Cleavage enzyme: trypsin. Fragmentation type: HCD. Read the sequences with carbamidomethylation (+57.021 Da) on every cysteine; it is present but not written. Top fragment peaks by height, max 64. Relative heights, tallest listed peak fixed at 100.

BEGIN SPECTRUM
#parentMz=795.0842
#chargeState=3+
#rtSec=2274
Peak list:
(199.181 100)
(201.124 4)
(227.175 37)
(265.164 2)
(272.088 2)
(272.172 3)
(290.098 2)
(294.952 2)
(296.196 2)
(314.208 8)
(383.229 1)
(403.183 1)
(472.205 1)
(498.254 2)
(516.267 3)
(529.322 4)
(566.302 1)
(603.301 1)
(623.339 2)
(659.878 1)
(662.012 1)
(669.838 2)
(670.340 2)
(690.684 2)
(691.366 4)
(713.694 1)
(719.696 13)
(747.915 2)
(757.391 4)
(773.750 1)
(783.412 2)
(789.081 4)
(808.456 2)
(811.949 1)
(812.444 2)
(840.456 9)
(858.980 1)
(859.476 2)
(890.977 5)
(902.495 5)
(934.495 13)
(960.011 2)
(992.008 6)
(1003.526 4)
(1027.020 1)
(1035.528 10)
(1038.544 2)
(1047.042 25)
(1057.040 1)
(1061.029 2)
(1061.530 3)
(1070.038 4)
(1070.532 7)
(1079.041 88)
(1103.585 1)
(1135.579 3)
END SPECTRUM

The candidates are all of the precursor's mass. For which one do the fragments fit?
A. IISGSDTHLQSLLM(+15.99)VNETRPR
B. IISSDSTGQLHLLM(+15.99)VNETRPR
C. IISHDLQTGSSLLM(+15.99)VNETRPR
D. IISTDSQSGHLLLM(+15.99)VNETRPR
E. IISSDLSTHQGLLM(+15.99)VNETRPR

Answer B: IISSDSTGQLHLLM(+15.99)VNETRPR. Ion types: b and y; matched: 9 for A, 18 for B, 9 for C, 10 for D and 12 for E.

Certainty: 0.99
Peak assignments: 199.181 a2, 201.124 internal IS, 227.175 b2, 265.164 y4++, 272.088 internal SSD-H2O, 272.172 y2, 290.098 internal SSD, 296.196 b3-H2O, 314.208 b3, 383.229 b4-H2O, 403.183 internal ISSD, 498.254 b5-H2O, 516.267 b5, 529.322 y4, 566.302 y9++, 603.301 b6, 690.684 y18+++, 691.366 y11++, 719.696 y19+++, 747.915 y12++, 757.391 y20+++, 773.750 precursor-CH4SO+++, 789.081 precursor-H2O+++, 808.456 y14-CH4SO++, 811.949 y13++, 812.444 y13++ iso1, 840.456 y14++, 858.980 y15-CH4SO++, 859.476 y15-CH4SO++ iso1, 890.977 y15++, 902.495 y16-CH4SO++, 934.495 y16++, 960.011 y17-CH4SO++, 992.008 y17++, 1003.526 y18-CH4SO++, 1027.020 y18-NH3++, 1035.528 y18++, 1047.042 y19-CH4SO++, 1070.038 y19-H2O++, 1070.532 y19-NH3++, 1079.041 y19++, 1103.585 y20-CH4SO++, 1135.579 y20++